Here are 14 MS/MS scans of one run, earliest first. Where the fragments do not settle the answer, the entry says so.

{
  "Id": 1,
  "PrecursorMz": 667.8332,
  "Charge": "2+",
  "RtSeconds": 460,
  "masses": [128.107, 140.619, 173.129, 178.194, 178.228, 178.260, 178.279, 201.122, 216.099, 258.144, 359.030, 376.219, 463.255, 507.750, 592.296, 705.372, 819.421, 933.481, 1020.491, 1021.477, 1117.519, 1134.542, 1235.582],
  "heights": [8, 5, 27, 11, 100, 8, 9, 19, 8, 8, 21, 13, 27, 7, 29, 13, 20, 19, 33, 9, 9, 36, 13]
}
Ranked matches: {"VTNSNNIESTQK": "very strong"}
Modified residues: none | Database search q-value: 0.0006 | From protein: Cytochrome f (petA, M9PQX6)
Matched peaks: y3 +TQK at 376.219; y4 +S at 463.255; y5 +E at 592.296; y6 +I at 705.372; y7 +N at 819.421; y8 +N at 933.481; y9 +S at 1020.491; y10 +N at 1134.542; y11 +T at 1235.582; b2 +VT at 201.122; y2-17 at 258.144; y10-17 at 1117.519; a2 at 173.129; int TN at 216.099

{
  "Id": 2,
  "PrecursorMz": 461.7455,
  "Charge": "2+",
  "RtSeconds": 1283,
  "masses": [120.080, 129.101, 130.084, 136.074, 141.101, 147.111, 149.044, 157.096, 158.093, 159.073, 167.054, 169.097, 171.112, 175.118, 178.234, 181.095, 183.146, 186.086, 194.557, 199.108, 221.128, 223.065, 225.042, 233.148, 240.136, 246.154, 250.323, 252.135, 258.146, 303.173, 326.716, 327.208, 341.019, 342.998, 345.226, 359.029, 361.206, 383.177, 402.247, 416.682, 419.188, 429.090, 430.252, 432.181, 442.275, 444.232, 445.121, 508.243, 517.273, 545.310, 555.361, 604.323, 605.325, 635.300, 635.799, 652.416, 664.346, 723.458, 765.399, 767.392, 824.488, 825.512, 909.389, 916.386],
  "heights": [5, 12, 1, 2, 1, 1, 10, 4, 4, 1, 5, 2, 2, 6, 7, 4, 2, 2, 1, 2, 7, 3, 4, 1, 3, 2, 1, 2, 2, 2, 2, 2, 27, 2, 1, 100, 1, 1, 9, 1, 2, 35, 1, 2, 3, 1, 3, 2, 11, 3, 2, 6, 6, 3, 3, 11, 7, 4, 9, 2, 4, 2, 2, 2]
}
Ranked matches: {"GVTFDGVAR as its M+1 isotope": "very strong"}
Modified residues: none | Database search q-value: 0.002 | From protein: Uncharacterized protein (I4F81_000831, A0ACC3BJT6)
Matched peaks: y1 +R at 175.118; y2 +A at 246.154; y3 +V at 345.226; y4 +G at 402.247; y5 +D at 517.273; y6 +F at 664.346; y7 +T at 765.399; b2 +GV at 157.096; b3 +T at 258.146; y1-17 at 158.093; b3-18 at 240.136; a2 at 129.101; immonium F at 120.080

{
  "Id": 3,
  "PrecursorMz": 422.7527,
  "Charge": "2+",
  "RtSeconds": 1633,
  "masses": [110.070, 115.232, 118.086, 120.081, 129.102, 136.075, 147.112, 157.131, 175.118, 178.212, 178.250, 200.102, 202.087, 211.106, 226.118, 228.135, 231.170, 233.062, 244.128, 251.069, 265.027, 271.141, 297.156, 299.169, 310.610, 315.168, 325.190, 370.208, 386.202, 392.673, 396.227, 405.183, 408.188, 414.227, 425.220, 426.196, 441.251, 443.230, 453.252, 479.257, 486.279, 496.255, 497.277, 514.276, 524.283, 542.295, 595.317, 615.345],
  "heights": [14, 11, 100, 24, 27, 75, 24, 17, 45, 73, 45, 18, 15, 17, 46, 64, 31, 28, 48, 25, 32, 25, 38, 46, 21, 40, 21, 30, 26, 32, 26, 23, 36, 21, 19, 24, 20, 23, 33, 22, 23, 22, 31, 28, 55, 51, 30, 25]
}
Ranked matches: {"VQAATAAIV as its M+1 isotope": "very strong"}
Modified residues: none | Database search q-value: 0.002 | From protein: ATP synthase epsilon chain, chloroplastic (atpE, M9PQX5)
Matched peaks: y1 +V at 118.086; y2 +I at 231.170; b2 +VQ at 228.135; b3 +A at 299.169; b4 +A at 370.208; b6 +TA at 542.295; b2-17 at 211.106; b5-18 at 453.252; b6-18 at 524.283; b7-18 at 595.317; int AAT-18 at 226.118; int AAT at 244.128; int QAA at 271.141; int AATA at 315.168

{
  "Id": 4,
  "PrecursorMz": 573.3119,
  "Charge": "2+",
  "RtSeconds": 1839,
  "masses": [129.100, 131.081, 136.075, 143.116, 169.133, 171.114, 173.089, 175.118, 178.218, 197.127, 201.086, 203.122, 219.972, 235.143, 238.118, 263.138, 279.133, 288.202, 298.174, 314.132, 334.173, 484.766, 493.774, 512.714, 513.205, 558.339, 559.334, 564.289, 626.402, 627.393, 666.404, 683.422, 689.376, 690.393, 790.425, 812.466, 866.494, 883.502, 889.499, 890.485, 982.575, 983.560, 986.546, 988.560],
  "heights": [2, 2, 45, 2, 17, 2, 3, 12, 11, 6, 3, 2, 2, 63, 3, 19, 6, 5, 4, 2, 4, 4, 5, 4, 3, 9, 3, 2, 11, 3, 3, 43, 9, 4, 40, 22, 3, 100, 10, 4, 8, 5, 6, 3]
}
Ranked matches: {"GTPVTMGNVLR as its M+1 isotope": "very strong"}
Modified residues: none | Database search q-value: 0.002 | From protein: Uncharacterized protein (I4F81_004163, A0ACC3BUL9)
Matched peaks: y1 +R at 175.118; y2 +L at 288.202; y5 +GNV at 558.339; y6 +M at 689.376; y7 +T at 790.425; y8 +V at 889.499; y9 +P at 986.546; y9^2+ at 493.774; y9-18^2+ at 484.766; b3-18 at 238.118; a2 at 131.081; parent-17^2+ at 564.289; int TPV at 298.174

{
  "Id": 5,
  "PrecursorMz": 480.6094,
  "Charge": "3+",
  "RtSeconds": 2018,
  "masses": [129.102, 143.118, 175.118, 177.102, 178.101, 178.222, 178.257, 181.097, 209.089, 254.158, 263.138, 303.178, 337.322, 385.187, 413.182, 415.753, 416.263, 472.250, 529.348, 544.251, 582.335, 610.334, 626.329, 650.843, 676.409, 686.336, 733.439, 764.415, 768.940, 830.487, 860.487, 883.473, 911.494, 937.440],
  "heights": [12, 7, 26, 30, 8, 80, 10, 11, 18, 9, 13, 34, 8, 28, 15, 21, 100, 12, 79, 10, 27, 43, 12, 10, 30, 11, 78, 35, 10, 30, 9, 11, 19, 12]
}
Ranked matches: {"RPINEPGFLLQR": "very strong"}
Modified residues: none | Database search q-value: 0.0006
Matched peaks: y1 +R at 175.118; y2 +Q at 303.178; y3 +L at 416.263; y4 +L at 529.348; y5 +F at 676.409; y6 +G at 733.439; y7 +P at 830.487; y7^2+ at 415.753; b2 +RP at 254.158; b5 +INE at 610.334; b7 +PG at 764.415; a5 at 582.335

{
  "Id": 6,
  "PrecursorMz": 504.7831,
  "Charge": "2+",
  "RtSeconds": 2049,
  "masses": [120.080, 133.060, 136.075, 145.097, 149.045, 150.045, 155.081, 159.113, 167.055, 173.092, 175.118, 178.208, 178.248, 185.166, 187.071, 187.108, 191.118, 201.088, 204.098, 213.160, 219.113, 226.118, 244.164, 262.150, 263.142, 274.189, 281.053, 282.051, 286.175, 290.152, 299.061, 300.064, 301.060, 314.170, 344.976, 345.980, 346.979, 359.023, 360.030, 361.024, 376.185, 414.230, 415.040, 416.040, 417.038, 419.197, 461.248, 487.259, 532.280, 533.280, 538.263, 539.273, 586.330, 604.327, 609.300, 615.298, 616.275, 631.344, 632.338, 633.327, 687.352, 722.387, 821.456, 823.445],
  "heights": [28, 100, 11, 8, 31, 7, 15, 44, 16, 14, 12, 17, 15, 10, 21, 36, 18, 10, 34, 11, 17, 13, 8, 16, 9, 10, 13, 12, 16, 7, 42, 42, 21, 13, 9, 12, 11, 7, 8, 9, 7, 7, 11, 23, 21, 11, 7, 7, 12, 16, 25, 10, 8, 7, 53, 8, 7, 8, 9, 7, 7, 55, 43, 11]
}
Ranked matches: {"SVVLAFESR as its M+1 isotope": "very strong"}
Modified residues: none | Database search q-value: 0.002 | From protein: Uncharacterized protein (I4F81_007877, A0ACC3C5X9)
Matched peaks: y1 +R at 175.118; y2 +S at 262.150; y4 +FE at 538.263; y5 +A at 609.300; y6 +L at 722.387; y7 +V at 821.456; b2 +SV at 187.108; b3 +V at 286.175; a2 at 159.113; immonium F at 120.080

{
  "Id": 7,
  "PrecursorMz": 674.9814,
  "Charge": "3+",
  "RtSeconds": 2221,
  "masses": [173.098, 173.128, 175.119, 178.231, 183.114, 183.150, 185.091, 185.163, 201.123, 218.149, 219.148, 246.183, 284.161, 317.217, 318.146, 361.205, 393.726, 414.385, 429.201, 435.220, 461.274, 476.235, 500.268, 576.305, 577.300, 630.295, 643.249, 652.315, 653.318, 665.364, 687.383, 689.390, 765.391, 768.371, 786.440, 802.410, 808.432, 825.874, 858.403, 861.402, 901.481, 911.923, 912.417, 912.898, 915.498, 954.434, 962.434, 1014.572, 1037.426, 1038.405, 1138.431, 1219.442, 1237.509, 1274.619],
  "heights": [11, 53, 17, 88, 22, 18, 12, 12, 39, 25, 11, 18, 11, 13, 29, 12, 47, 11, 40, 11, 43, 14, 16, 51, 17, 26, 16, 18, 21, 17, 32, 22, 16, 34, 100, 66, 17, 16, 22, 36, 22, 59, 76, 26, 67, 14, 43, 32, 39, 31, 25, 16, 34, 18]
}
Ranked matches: {"VTTADNFSYTDPIDGSVAK and a sodium ion in place of a proton (+21.982 Da), position not fixed by the fragments": "strong"}
From protein: Uncharacterized protein (I4F81_012622, A0ACC3CJL4)
Matched peaks: y2 +AK at 218.149; y3 +V at 317.217; y5 +GS at 461.274; y6 +D at 576.305; y7 +I at 689.390; y8 +P at 786.440; y8^2+ at 393.726; y9 +D at 901.481; y15^2+ at 825.874; y16^2+ +A at 861.402; y17^2+ +T at 911.923; y18^2+ +T at 962.434; b2 +VT at 201.123; b11 at 1237.509; b2-18 at 183.114; b3-18 at 284.161; a2 at 173.128; y17^2+ M+1 at 912.417

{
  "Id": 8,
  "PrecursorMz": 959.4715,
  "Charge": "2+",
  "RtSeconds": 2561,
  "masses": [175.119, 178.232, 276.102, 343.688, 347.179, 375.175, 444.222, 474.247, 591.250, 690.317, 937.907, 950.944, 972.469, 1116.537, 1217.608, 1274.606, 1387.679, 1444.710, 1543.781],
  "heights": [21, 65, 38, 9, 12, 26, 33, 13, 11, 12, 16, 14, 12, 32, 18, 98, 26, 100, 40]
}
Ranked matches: {"SGMVVGLGTGSTAYYAVER": "strong"}
Modified residues: none | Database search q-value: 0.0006 | From protein: Uncharacterized protein (I4F81_008456, A0ACC3C727)
Matched peaks: y1 +R at 175.119; y10 at 1116.537; y12 +GT at 1274.606; y13 +L at 1387.679; y14 +G at 1444.710; y15 +V at 1543.781; b3 +SGM at 276.102; b4 +V at 375.175; a4 at 347.179

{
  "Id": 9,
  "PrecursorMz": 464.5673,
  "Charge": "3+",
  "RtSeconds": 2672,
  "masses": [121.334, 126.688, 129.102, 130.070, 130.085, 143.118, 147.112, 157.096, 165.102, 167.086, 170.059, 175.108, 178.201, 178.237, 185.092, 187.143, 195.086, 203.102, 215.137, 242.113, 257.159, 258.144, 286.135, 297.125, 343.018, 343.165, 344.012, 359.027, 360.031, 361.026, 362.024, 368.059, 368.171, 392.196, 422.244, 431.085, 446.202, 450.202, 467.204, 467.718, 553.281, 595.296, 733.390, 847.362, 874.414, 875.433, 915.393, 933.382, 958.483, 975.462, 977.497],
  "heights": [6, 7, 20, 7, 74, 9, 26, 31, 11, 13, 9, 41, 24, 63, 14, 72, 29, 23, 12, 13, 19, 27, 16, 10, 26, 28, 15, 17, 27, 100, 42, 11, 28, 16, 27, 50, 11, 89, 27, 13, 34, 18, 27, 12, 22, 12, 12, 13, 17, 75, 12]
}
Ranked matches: {"TTTITGLEMFQK, carrying a sodium ion in place of a proton (+21.982 Da) at an undetermined site": "strong"}
Matched peaks: y1 +K at 147.112; y3 +FQ at 422.244; y4 +M at 553.281; y7 +GLE(na) at 874.414; y8 +T at 975.462; y10^2+ +TI at 595.296; b2 +TT at 203.102; y1-18 at 129.102; y1-17 at 130.085; y2-17 at 258.144; b2-18 at 185.092; b3-18 at 286.135; a2 at 175.108

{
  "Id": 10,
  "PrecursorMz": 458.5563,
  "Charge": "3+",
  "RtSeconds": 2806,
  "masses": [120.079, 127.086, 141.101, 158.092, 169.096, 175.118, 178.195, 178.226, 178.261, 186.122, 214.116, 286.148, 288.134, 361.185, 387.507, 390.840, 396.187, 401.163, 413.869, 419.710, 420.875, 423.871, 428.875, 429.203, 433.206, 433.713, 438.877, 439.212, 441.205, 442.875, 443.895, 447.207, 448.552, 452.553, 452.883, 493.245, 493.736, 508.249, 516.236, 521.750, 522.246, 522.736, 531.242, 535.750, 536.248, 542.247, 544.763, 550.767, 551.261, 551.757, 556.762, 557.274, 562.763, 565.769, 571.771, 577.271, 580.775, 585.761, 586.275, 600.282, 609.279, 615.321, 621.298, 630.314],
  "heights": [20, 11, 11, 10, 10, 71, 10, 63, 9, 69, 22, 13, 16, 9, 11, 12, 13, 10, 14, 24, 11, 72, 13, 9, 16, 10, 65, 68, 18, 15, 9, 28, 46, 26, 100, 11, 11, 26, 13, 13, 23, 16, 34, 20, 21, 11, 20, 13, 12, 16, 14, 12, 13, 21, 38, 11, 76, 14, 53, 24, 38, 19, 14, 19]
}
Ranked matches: unassigned

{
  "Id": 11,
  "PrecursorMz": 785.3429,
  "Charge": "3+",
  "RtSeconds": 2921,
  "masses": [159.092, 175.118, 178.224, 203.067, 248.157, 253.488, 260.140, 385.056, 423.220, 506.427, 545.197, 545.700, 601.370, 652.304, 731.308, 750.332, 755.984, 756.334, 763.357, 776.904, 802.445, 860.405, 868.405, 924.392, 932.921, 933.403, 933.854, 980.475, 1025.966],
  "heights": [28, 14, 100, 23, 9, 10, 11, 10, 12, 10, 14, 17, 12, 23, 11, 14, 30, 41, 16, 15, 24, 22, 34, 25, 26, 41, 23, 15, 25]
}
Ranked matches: {"SDTWEFVADYQTAPSELQTK with a calcium ion in place of two protons (+37.947 Da) (unlocalised)": "weak"}
Matched peaks: y2 +TK at 248.157; y7 at 802.445; y15^2+ at 868.405; y16^2+ +E at 932.921; y17^2+ +W at 1025.966; y19^3+ +DT at 756.334; b2 +SD at 203.067; immonium W at 159.092

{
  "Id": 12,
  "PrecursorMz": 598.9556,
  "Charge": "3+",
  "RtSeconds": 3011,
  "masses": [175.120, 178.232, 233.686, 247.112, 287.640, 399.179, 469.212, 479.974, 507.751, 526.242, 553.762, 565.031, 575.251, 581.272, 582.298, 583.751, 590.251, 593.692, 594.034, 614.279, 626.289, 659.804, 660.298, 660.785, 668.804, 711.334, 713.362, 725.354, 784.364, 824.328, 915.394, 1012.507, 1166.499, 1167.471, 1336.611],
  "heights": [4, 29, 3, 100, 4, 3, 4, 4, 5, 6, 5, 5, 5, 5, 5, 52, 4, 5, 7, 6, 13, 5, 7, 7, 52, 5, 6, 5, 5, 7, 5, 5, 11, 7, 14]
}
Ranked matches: {"DDFAHTHINDIGLVPM": "strong"}
Modified residues: none | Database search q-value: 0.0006 | From protein: Ferredoxin--nitrite reductase, chloroplastic (NiR, A0AAT9H848)
Matched peaks: y2 +PM at 247.112; b7 at 824.328; b8^2+ +I at 469.212; b9^2+ +N at 526.242; b10 +D at 1166.499; b10^2+ at 583.751; b12 +IG at 1336.611; b12^2+ at 668.804; b13^2+ +L at 725.354; b12-18^2+ at 659.804; b12-17^2+ at 660.298

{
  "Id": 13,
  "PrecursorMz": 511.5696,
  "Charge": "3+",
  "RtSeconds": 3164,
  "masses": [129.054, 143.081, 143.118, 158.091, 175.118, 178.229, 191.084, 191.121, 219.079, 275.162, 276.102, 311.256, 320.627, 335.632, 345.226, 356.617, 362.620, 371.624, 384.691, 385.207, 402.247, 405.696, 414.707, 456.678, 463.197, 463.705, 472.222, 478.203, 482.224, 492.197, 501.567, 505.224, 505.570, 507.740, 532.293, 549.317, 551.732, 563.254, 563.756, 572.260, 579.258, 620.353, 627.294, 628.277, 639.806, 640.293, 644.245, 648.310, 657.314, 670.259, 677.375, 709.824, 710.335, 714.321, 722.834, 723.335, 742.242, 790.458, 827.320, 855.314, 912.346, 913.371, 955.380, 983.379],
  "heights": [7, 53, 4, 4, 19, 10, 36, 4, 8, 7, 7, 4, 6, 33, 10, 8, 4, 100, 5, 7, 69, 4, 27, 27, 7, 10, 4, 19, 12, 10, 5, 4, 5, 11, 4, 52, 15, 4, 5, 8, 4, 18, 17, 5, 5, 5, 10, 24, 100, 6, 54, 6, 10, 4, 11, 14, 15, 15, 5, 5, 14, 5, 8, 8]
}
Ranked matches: unknown

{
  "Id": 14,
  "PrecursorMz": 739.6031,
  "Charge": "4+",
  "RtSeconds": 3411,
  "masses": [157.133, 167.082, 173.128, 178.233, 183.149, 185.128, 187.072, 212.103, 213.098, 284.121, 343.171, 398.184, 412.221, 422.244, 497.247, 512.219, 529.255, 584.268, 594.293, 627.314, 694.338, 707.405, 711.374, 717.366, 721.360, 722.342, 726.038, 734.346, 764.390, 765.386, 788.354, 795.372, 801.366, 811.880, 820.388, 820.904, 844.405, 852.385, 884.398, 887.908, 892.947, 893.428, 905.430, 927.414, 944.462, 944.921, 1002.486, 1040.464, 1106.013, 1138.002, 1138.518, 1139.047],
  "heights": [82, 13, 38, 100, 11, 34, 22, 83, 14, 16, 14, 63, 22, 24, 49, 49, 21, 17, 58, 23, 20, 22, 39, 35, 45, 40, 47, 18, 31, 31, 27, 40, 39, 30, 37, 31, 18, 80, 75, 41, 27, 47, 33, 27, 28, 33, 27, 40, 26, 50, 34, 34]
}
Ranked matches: unassigned

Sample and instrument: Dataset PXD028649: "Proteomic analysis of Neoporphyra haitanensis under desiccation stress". The biological source of the sample is Pyropia haitanensis. Freeze-dried thalli lysed in SDT buffer, acetone-precipitated, trypsin-digested, desalted; peptides fractionated and analysed by nano-LC (Easy-nLC 1200, PepMap C18) MS/MS on an Orbitrap Fusion Lumos; label-free quantification. The sample: material: thalli; treatment: desiccation to 5% relative water content. Digestion was done with trypsin. Acquisition details: instrument Orbitrap Fusion Lumos, fragmentation HCD.